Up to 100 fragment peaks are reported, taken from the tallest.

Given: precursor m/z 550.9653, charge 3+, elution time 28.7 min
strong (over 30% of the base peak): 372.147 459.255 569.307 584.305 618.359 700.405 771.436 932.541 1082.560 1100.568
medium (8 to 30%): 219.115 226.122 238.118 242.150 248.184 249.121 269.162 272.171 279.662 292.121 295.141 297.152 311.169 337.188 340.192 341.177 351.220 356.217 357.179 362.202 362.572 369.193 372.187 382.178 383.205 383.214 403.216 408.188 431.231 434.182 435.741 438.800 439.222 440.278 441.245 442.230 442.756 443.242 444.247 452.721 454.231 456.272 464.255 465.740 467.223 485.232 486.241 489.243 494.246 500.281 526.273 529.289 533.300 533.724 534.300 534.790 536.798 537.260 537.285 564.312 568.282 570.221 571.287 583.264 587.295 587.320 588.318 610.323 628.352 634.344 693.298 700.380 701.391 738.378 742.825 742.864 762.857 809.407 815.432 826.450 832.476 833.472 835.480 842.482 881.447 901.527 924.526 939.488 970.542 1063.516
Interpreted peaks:
y3: 362.202
y4: 459.255
y5: 587.320
y6: 700.405
y7: 771.436
y8: 842.482
y10: 970.542
y11++: 534.300
b3: 357.179
b4: 485.232
b5: 584.305
b7: 738.378
b8: 809.407
y4-H2O: 441.245
y4-NH3: 442.230
y5-H2O: 569.307
b4-H2O: 467.223
Match: LDQQVPGAAALQPTNK
Certainty: almost certain
Modifications: none; Elemental formula: C71H119N21O24; Error: +0.2 ppm; Matched intensity: 30%; Bond coverage: 11 of 15; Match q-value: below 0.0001; Protein match: OmpH-like outer membrane protein (CCNA_01991, A0A0H3C992); Species: Caulobacter vibrioides

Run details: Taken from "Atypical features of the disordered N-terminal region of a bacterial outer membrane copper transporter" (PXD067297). The sample was sourced from Caulobacter vibrioides NA1000. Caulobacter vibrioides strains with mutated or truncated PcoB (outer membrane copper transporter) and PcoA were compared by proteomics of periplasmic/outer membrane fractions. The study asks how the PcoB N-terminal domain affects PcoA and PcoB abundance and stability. Experimental condition: strain: NA1000; medium: PYE. The protease used was trypsin. Instrument used: timsTOF Pro.